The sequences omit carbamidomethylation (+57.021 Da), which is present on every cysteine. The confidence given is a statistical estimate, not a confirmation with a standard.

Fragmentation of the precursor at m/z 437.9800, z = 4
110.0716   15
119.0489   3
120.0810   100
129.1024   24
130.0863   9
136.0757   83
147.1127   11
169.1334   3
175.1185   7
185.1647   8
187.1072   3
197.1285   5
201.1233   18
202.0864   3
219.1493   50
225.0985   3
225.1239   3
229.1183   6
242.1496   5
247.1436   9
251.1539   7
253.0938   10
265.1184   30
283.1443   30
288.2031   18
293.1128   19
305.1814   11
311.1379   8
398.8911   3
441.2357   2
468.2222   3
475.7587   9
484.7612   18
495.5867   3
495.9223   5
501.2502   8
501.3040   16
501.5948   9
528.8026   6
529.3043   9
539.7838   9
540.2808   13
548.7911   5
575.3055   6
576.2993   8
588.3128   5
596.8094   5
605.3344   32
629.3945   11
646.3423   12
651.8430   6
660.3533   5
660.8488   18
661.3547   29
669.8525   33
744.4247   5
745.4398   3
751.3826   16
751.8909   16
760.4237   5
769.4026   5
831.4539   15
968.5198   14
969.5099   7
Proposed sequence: VFYELQHSDKPVGTK isolated at M+1 (confidence 90%)
Modified residues: none | Calculated mass: 1746.8941 Da | Cleavages seen: 11 of 14 | From protein: Ubiquitin carboxyl-terminal hydrolase 7 (USP7, Q93009) | Residues: 263-277 | Species: Homo sapiens | Measured neutral mass: 1747.891 Da (M+1 peak) | Residues the ladder does not order: V1-F2, P11-V12, G13-T14
Assignments: 110.0716 is Imm-H, 120.0810 is Imm-F, 129.1024 is y1-H2O, 130.0863 is y1-NH3, 136.0757 is Imm-Y, 147.1127 is y1, 169.1334 is int. PV-CO, 197.1285 is int. PV, 219.1493 is a2, 225.0985 is int. HS, 242.1496 is y5-H2O++, 247.1436 is b2, 251.1539 is y5++, 265.1184 is int. YE-CO, 283.1443 is int. FY-CO, 293.1128 is int. YE, 305.1814 is y3, 311.1379 is int. FY, 468.2222 is int. HSDK, 475.7587 is y9-H2O++, 484.7612 is y9++, 501.3040 is y5, 539.7838 is y10-H2O++, 540.2808 is y10-NH3++, 548.7911 is y10++, 605.3344 is y11++, 629.3945 is y6, 660.8488 is y12-H2O++, 661.3547 is y12-H2O++ isotope, 669.8525 is y12++, 744.4247 is y7, 751.3826 is y13++, 751.8909 is y13++ isotope, 831.4539 is y8, 968.5198 is y9

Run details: The sample is from Homo sapiens. Protease for the digest: trypsin. Precursor fragmentation: HCD.